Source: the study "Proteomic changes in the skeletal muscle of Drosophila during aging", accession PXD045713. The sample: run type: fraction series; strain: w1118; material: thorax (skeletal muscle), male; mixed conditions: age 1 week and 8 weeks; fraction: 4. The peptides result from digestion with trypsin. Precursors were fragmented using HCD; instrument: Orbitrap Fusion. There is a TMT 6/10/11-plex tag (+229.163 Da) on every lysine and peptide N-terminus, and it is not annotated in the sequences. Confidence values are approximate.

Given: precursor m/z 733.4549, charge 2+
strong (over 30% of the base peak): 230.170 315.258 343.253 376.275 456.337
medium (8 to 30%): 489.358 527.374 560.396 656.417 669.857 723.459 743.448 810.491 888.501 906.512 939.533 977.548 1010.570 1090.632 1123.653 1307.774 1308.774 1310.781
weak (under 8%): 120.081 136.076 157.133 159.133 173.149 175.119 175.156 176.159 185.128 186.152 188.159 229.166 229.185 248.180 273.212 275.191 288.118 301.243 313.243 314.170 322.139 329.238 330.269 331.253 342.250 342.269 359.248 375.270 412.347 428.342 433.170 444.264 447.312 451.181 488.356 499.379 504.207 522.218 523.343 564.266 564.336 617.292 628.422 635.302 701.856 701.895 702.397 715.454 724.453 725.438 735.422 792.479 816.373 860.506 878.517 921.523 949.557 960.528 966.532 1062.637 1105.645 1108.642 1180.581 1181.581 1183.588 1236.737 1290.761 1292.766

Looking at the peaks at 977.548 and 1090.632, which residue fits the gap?
The spacing of 113.084 matches leucine or isoleucine (L/I), whose residue mass is 113.084.

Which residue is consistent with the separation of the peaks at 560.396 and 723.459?
The two peaks differ by 163.063; this matches tyrosine (Y), residue mass 163.063.

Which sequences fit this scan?
1) ILAESYAIK | secure

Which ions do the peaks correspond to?
136.08 = immonium Y; 157.13 = int. LA-CO; 185.13 = int. LA; 230.17 = intact tag; 288.12 = int. AES; 314.17 = int. LAE; 315.26 = a1; 322.14 = int. SYA; 343.25 = b1; 359.25 = y1-NH3; 376.28 = y1; 428.34 = a2; 451.18 = int. AESY; 456.34 = b2; 489.36 = y2; 499.38 = a3; 527.37 = b3; 560.40 = y3; 628.42 = a4; 656.42 = b4; 715.45 = a5; 723.46 = y4; 724.45 = precursor-H2O^2; 725.44 = b5-H2O; 743.45 = b5; 792.48 = y5-H2O; 810.49 = y5; 878.52 = a6; 888.50 = b6-H2O; 906.51 = b6; 921.52 = y6-H2O; 939.53 = y6; 949.56 = a7; 977.55 = b7; 1010.57 = y7; 1062.64 = a8; 1090.63 = b8; 1105.65 = y8-H2O; 1123.65 = y8

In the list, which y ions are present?
y1, y2, y3, y4, y5, y6, y7 and y8.